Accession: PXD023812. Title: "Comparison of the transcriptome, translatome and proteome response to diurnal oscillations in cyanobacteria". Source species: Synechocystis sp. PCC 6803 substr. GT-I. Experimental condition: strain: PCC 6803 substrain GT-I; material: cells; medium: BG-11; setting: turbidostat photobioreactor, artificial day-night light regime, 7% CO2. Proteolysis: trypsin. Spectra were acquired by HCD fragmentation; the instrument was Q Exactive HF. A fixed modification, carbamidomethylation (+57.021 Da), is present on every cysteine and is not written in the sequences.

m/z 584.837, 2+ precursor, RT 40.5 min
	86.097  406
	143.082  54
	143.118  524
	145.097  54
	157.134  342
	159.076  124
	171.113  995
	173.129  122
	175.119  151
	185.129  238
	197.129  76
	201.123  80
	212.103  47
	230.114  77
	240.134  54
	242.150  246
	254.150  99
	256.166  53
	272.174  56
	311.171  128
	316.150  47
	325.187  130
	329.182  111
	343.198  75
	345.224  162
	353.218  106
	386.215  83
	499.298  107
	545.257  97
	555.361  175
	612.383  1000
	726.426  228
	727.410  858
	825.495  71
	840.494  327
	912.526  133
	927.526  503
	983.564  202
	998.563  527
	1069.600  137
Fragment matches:
  175.119 y1 +R
  345.224 y3 +GI
  555.361 y5 +PI
  612.383 y6 +G
  727.410 y7 +D
  840.494 y8 +L
  927.526 y9 +S
  998.563 y10 +A
  1069.600 y11 +A
  171.113 b2 +VA
  242.150 b3 +A
  329.182 b4 +S
  311.171 b4-H2O
  143.118 a2
  143.082 int AA
  159.076 int AS
  173.129 int SL-CO
  201.123 int SL
  212.103 int AAS-H2O
  230.114 int AAS
  316.150 int SLD
  325.187 int GPIG
  343.198 int AASL
  86.097 imm. L/I
Rank 1: VAASLDGPIGIR
P(correct): 99%
Alternative assignments: n/a
Modifications: none
Molecular formula: C51H89N15O16
Theoretical neutral mass: 1167.6612 Da
Intensity explained: 78%
Backbone bonds with an ion: 9 of 11
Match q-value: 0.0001
Protein match: Slr0769 protein (slr0769, Q55604)
Species: Synechocystis sp.
Residues whose order the peaks leave open: P8-I9, G10-I11